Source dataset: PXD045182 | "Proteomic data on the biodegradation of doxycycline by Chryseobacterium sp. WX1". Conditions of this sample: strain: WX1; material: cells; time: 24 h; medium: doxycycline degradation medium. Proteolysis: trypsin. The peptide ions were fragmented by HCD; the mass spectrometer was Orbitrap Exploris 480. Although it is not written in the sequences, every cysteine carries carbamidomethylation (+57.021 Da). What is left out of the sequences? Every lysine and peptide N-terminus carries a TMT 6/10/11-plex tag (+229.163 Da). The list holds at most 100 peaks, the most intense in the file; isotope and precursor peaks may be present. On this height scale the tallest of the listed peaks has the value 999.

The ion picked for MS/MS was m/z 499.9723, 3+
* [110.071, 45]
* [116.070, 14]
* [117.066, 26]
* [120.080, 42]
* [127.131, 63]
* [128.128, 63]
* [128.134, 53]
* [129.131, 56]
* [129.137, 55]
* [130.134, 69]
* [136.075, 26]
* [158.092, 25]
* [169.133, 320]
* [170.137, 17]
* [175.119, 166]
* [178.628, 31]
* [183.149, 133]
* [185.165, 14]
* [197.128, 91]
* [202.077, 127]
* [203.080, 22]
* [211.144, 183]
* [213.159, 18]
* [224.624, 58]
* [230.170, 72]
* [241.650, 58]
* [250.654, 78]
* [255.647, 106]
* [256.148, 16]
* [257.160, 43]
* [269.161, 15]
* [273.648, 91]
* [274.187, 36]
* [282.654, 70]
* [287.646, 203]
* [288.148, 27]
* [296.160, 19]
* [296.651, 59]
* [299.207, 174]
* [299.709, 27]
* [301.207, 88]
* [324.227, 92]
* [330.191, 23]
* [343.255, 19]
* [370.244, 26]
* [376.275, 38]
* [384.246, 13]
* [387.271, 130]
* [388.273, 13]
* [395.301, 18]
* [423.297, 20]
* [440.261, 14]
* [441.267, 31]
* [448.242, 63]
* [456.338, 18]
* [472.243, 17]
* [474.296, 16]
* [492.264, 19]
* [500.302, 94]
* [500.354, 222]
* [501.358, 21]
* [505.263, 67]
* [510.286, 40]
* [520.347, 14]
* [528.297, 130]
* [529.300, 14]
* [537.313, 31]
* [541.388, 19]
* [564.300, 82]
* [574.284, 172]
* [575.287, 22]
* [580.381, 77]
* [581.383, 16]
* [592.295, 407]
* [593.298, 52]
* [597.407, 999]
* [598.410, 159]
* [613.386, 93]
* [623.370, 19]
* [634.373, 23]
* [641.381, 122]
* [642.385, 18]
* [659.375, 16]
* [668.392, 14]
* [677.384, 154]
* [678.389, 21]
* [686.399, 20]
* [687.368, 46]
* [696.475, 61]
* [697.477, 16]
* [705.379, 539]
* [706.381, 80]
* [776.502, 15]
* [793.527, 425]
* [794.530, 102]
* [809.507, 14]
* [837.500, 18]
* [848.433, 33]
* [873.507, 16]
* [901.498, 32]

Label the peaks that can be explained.
175.119 -> y1; 274.187 -> y2; 387.271 -> y3; 597.407 -> y5; 299.207 -> y5^2+; 696.475 -> y6; 793.527 -> y7; 301.207 -> b1; 448.242 -> b2; 505.263 -> b3; 592.295 -> b4; 705.379 -> b5; 901.498 -> b7; 158.092 -> y1-NH3; 257.160 -> y2-NH3; 370.244 -> y3-NH3; 580.381 -> y5-NH3; 776.502 -> y7-NH3; 384.246 -> b2-CH4SO; 441.267 -> b3-CH4SO; 528.297 -> b4-CH4SO; 574.284 -> b4-H2O; 641.381 -> b5-CH4SO; 687.368 -> b5-H2O; 837.500 -> b7-CH4SO; 564.300 -> a4; 677.384 -> a5; 873.507 -> a7; 169.133 -> internal PV-CO; 183.149 -> internal LP-CO; 185.165 -> internal IV-CO; 197.128 -> internal PV; 211.144 -> internal LP; 213.159 -> internal IV; 324.227 -> internal PLI; 423.297 -> internal VPLI; 520.347 -> internal PVPLI; 230.170 -> tag ion; 127.131 -> reporter; 128.128 -> reporter; 128.134 -> reporter; 129.131 -> reporter; 129.137 -> reporter; 130.134 -> reporter; 170.137 -> internal PV-CO M+1; 299.709 -> y5^2+ M+1; 388.273 -> y3 M+1; 529.300 -> b4-CH4SO M+1; 575.287 -> b4-H2O M+1; 581.383 -> y5-NH3 M+1; 593.298 -> b4 M+1; 598.410 -> y5 M+1; 642.385 -> b5-CH4SO M+1; 678.389 -> a5 M+1; 697.477 -> y6 M+1; 706.381 -> b5 M+1; 794.530 -> y7 M+1

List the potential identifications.
1. AM[Oxidation]GSLPVPLIVR (secure, 99%)

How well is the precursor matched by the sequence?
With a calculated m/z of 499.9723, the error comes to -0.1 ppm.